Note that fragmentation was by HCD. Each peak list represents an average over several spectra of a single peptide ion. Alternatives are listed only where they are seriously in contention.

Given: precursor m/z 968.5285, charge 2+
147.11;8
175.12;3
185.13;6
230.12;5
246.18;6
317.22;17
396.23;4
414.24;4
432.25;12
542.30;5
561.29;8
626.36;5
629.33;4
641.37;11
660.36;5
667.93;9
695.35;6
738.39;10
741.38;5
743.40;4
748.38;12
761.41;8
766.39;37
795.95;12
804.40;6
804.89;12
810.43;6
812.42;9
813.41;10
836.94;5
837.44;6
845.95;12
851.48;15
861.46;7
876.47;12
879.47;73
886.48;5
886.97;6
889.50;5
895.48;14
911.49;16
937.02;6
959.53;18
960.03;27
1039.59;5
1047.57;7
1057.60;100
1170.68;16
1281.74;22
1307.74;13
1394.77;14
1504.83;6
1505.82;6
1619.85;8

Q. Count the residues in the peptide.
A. Residue count: 18.

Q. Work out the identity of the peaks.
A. y1 +K at 147.11 | y2 +V at 246.18 | y3 +A at 317.22 | y4 +D at 432.25 | y5 +E at 561.29 | y6 +V at 660.36 | y7 +T at 761.41 | y8 +K at 889.50 | y10 +PA at 1057.60 | y11 +I at 1170.68 | y12 +H at 1307.74 | y13 +S at 1394.77 | y16^2 +TQQ at 876.47 | b2 +LA at 185.13 | b4 +TQ at 414.24 | b5 +Q at 542.30 | b6 +S at 629.33 | b7 +H at 766.39 | b8 +I at 879.47 | b10 +PA at 1047.57 | b14 at 1504.83 | b15 +D at 1619.85 | b15^2 at 810.43 | b16^2 +A at 845.95 | b17^2 +V at 895.48 | y7-H2O at 743.40 | y10-H2O at 1039.59 | y14-NH3 at 1505.82 | b4-H2O at 396.23 | b7-H2O at 748.38 | b8-H2O at 861.46 | b16-H2O^2 at 836.94 | b17-H2O^2 at 886.48 | b17-NH3^2 at 886.97 | a7 at 738.39 | a8 at 851.48 | parent-H2O^2 at 959.53 | parent-NH3^2 at 960.03 | internal-TQ at 230.12 | internal-PAKTVE at 626.36 | b16-H2O^2 M+1 at 837.44

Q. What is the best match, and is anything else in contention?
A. LATQQSHIPAKTVEDAVK (near certain)

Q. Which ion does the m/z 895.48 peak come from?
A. The identity of the m/z 895.48 peak is b17^2: the first 17 residues (LATQQSHIPAKTVEDAV), charge 2+.

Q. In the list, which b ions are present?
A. b2, b4, b5, b6, b7, b8, b10, b14, b15, b16 and b17.

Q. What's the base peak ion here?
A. The ion at m/z 1057.60 is y10, corresponding to the last 10 residues (PAKTVEDAVK), charge 1+.

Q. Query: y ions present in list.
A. y1, y2, y3, y4, y5, y6, y7, y8, y10, y11, y12, y13 and y16.